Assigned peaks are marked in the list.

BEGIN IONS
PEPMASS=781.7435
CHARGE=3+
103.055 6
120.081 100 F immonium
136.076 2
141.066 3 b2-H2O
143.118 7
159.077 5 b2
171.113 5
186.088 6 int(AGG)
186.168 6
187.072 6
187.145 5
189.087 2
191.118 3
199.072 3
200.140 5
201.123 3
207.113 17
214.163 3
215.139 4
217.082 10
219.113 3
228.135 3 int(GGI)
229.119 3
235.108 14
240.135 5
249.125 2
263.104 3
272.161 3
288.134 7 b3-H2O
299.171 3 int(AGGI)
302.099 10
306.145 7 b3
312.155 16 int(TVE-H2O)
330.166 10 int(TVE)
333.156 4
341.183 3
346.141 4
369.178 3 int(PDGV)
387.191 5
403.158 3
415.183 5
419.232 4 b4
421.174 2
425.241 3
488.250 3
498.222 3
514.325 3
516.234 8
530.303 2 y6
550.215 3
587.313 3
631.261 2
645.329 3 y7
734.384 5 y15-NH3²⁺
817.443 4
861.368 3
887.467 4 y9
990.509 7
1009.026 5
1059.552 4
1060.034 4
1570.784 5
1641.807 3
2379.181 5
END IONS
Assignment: GTFIIDPDGVIQTVEIN[Deamidated]AGGIGR, fair
Neutral mass: 2342.209 Da

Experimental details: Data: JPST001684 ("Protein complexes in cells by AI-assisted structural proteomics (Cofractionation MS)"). Sample organism: Bacillus subtilis subsp. subtilis str. 168. Digestion enzyme: trypsin. The instrument was Q Exactive.